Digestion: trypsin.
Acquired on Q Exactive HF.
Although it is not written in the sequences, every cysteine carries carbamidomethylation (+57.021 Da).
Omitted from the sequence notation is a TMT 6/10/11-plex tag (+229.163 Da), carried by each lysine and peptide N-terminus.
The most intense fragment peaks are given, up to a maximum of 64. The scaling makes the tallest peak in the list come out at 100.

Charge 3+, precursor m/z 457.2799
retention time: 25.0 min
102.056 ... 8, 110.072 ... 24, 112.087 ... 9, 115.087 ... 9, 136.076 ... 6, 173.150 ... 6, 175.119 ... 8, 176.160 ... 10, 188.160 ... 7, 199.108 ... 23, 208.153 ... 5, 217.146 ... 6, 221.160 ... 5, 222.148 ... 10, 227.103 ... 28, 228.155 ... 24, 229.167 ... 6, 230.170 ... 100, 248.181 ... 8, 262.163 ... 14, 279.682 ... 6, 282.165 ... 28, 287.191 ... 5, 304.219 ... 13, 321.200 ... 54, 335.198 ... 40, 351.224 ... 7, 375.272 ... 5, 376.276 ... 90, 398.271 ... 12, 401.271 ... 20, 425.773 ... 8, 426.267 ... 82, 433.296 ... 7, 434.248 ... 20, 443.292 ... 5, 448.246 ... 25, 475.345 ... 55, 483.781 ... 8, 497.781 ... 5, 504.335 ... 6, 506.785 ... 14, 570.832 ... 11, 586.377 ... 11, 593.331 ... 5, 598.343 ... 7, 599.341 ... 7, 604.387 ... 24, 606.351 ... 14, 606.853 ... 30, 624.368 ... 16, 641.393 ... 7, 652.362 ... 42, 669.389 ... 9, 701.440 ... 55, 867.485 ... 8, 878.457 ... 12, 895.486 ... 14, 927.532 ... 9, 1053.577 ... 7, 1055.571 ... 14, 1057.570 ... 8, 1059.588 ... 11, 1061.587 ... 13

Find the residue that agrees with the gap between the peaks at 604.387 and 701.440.
The gap comes to 97.053. The residue that fits is proline (P), residue mass 97.053.

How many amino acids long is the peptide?
8 residues in total.

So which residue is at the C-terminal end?
That is lysine (K).

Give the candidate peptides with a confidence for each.
GRPEPEVK, probability 0.99

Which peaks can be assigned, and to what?
ion	m/z
y1+	376.276
y2+	475.345
y3+	604.387
y4+	701.440
y4++	351.224
y6+	927.532
b1+	287.191
b2+	443.292
b2++	222.148
b4+	669.389
b4++	335.198
b6+	895.486
b6++	448.246
b7++	497.781
y3-H2O+	586.377
b2-NH3+	426.267
b3-NH3++	262.163
b4-NH3+	652.362
b6-NH3+	878.457
a4+	641.393
a6+	867.485
internal PE-CO	199.108
internal PE	227.103
imm(E)	102.056
imm(R-NH3)	112.087
whole tag	230.170

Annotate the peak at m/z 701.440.
The ion y4+ gives the peak at m/z 701.440; it corresponds to the last 4 residues (PEVK), charge 1+.